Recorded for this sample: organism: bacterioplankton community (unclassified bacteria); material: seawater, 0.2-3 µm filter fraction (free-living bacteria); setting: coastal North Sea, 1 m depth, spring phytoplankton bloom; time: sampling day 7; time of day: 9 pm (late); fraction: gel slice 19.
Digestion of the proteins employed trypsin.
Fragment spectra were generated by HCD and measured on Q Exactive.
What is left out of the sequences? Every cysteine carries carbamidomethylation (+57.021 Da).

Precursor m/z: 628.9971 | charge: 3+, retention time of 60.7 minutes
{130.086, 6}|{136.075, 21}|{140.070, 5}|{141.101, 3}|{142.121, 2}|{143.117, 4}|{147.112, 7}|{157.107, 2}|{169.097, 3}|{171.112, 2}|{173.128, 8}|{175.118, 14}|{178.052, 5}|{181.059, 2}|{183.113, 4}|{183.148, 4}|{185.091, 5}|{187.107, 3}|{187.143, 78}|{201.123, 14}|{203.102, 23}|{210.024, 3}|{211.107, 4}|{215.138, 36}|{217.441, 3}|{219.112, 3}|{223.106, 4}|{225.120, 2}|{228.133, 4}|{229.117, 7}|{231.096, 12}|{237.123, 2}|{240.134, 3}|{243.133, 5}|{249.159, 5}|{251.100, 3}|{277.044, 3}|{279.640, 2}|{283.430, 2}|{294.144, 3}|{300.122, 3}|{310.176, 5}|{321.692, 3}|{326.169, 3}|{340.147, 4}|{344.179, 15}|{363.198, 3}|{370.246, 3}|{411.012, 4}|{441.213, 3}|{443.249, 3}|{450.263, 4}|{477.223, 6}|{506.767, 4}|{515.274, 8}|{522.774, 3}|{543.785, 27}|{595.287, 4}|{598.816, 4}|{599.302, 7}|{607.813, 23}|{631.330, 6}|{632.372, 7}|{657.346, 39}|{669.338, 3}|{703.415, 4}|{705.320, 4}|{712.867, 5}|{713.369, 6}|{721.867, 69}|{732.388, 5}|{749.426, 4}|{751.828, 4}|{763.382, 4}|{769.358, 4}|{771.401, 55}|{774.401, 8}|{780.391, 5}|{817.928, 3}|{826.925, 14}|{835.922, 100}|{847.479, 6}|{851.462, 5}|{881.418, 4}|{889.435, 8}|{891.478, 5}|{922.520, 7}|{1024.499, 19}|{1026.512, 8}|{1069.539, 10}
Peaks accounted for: {"y1": 175.118, "y10^2": 515.274, "y11^2": 543.785, "y12^2": 607.813, "y13^2": 657.346, "y14^2": 721.867, "y15^2": 771.401, "y16^2": 835.922, "b2": 215.138, "b3": 344.179, "b4": 443.249, "y1-H2O": 157.107, "y11-NH3": 1069.539, "y12-NH3^2": 599.302, "y14-H2O^2": 712.867, "y16-H2O^2": 826.925, "b3-H2O": 326.169, "a2": 187.143, "int. EV-CO": 201.123, "int. EV-H2O": 211.107, "int. VQ": 228.133, "int. EV": 229.117, "int. LE": 243.133, "y14-H2O^2 M+1": 713.369}
Proposed sequence: TLEVEVQGPGSGRESALR (0.90)
Modifications: none; Precursor mass error: -0.3 ppm; Matched intensity: 62%; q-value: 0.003